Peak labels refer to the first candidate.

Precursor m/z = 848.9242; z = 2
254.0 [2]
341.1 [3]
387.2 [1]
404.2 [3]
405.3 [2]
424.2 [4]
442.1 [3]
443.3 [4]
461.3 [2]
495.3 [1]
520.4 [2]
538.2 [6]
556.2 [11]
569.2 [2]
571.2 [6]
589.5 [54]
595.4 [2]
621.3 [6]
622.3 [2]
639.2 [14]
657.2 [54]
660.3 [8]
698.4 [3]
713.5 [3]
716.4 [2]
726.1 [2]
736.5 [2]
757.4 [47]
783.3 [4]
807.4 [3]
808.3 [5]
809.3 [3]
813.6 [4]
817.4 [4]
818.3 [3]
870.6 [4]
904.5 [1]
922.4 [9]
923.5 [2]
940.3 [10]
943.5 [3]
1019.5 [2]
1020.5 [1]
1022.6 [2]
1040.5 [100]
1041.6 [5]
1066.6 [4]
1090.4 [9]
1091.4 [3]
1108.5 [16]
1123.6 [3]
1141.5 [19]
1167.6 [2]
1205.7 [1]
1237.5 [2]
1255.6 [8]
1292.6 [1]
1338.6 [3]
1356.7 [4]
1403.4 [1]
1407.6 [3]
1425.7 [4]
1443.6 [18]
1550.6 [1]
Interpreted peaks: b2 254.0; b3 341.1; y3-H2O 387.2; b4-H2O 424.2; b4 442.1; b5-H2O 538.2; b5 556.2; y5 589.5; b6-H2O 639.2; b6 657.2; y6 660.3; y7 757.4; b9-H2O 922.4; b9 940.3; y9 943.5; b10-H2O 1019.5; y10-H2O 1022.6; y10 1040.5; y10 M+1 1041.6; b11-H2O 1090.4; b11 1108.5; y11-H2O 1123.6; y11 1141.5; y12 1255.6; b13 1292.6; y13-H2O 1338.6; y13 1356.7; y14-H2O 1425.7; y14 1443.6
First choice: [+26.0157]-VQSTNTPVSPAPSEEK - strong
Modifications: an acetaldehyde adduct on the N-terminus | Cleavages seen: 10 of 15 | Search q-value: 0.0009 | Protein match: Ribonuclease R (rnr, O32231) | Location: 736-751 | Organism: Bacillus subtilis | Observed mass: 1695.834 Da

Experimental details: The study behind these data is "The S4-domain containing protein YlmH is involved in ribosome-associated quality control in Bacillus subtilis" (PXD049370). organism=Bacillus subtilis subsp. subtilis str. 168. The sample: strain: 168; material: cells; medium: LB; extract: anti-FLAG affinity pull-down, in-gel tryptic digest. Digestion: trypsin. Which instrument? Q Exactive Plus. Fragment tolerance: 0.5 m/z.